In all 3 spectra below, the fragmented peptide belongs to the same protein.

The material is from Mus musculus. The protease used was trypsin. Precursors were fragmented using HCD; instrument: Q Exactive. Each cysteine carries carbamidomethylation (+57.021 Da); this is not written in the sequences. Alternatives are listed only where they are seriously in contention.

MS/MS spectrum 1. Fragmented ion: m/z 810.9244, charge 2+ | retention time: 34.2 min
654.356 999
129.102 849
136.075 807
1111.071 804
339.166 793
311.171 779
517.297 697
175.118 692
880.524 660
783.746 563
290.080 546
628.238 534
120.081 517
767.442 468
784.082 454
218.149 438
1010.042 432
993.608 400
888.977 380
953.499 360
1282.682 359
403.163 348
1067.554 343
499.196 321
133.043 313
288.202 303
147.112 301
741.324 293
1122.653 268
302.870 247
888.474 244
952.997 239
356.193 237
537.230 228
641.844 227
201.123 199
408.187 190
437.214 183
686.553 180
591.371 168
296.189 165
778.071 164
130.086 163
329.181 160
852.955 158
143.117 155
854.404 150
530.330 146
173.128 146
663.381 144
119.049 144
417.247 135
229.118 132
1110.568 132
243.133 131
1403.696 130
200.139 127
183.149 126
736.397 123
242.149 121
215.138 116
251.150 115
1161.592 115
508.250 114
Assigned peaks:
y1	147.11
y2	218.15
y5	517.30
y6	654.36
y7	767.44
y8	880.52
y9	993.61
y10	1122.65
y11	1282.68
y11++	641.84
b4	339.17
b5	499.20
b6	628.24
b7	741.32
b8	854.40
b13	1403.70
y1-H2O	129.10
y1-NH3	130.09
y2-H2O	200.14
y2-NH3	201.12
y3-H2O	329.18
a4	311.17
internal CEL	403.16
internal HGLE	437.21
imm C(cam)	133.04
Best hit: [Gln->pyro-Glu]-QGAVCELLIHGLEAK
Reliability: high, 99%

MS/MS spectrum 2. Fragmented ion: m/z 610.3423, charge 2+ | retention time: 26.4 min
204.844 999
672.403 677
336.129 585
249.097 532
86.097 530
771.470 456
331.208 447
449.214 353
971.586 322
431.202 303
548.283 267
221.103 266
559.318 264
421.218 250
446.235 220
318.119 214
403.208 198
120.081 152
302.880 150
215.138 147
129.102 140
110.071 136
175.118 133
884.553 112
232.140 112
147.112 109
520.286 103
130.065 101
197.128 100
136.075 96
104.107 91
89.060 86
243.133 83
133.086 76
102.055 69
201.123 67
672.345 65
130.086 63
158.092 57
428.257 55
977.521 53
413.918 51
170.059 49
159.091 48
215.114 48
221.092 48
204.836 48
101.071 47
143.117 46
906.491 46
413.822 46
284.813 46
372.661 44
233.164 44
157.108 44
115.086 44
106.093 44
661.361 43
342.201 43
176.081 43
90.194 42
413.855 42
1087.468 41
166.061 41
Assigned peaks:
y1	175.12
y2	232.14
y3	331.21
y4	446.24
y5	559.32
y6	672.40
y7	771.47
y8	884.55
y9	971.59
b2	249.10
b3	336.13
b4	449.21
b5	548.28
b6	661.36
y1-H2O	157.11
y1-NH3	158.09
y2-NH3	215.11
b3-H2O	318.12
b4-H2O	431.20
a2	221.10
a4	421.22
a5	520.29
internal SL	201.12
internal LLD	342.20
imm L/I	86.10
imm Q	101.07
imm H	110.07
Best hit: [Gln->pyro-Glu]-QHSLVLLDVGR
Reliability: high, 99%

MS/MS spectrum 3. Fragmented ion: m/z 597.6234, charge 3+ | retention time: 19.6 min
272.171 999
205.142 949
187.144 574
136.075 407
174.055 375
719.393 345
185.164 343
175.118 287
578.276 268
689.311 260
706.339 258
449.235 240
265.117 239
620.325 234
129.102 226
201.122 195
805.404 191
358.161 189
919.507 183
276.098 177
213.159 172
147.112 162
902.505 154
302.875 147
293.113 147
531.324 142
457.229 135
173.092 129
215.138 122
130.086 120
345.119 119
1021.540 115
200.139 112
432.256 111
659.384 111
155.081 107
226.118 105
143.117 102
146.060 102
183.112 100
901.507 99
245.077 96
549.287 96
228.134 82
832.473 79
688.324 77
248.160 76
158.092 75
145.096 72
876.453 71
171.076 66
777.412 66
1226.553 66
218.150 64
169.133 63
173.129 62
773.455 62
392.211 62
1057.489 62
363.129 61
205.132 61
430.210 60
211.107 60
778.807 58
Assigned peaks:
y1	147.11
y2	218.15
y4	392.21
y5	449.24
y6	578.28
y7	706.34
y8	805.40
b2	213.16
b4	457.23
y1-H2O	129.10
y1-NH3	130.09
y2-H2O	200.14
y2-NH3	201.12
y7-H2O	688.32
y7-NH3	689.31
y9-NH3++	430.21
a2	185.16
internal IED	358.16
Best hit: VIEDLEDTAVQEGSSAK
Reliability: high, 99%

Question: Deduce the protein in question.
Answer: Obscurin (Obscn, A2AAJ9).